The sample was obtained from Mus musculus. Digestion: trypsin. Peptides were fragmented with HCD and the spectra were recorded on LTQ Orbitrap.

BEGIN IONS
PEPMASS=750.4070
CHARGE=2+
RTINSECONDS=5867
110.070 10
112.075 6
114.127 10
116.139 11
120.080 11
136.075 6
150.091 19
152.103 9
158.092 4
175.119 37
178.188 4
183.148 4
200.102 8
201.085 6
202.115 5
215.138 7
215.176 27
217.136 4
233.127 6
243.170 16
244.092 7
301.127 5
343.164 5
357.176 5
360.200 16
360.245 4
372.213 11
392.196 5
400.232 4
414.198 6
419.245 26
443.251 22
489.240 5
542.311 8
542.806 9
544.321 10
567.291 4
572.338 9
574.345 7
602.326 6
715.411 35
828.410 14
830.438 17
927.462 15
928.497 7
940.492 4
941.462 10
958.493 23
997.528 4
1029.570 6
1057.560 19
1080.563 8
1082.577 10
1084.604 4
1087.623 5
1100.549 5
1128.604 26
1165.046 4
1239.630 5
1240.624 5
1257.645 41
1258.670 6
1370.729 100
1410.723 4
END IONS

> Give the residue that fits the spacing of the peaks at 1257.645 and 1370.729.
With a residue mass of 113.084, leucine or isoleucine (L/I) matches the gap of 113.084.

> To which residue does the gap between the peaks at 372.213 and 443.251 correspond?
The separation is 71.038, consistent with alanine (A) at residue mass 71.037.

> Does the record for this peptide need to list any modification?
Yes, modified as follows: dimethylation on the N-terminus.

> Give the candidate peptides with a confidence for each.
[Dimethyl]-TLEAVQDLLEQGR
P(correct): 90%
Lower-ranked matches: none in contention

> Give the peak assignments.
* 158.09 = y1-NH3+
* 175.12 = y1+
* 201.09 = internal-EA
* 215.18 = a2+
* 243.17 = b2+
* 244.09 = internal-QD
* 343.16 = internal-VQD
* 357.18 = internal-QDL
* 360.20 = y3+
* 372.21 = b3+
* 414.20 = internal-AVQD
* 443.25 = b4+
* 489.24 = y4+
* 602.33 = y5+
* 715.41 = y6+
* 830.44 = y7+
* 940.49 = y8-H2O+
* 941.46 = y8-NH3+
* 958.49 = y8+
* 1057.56 = y9+
* 1128.60 = y10+
* 1239.63 = y11-H2O+
* 1240.62 = y11-NH3+
* 1257.65 = y11+
* 1370.73 = y12+

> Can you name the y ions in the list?
y1, y3, y4, y5, y6, y7, y8, y9, y10, y11 and y12.

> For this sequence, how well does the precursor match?
The error is +0.2 ppm relative to the theoretical m/z of 750.4068.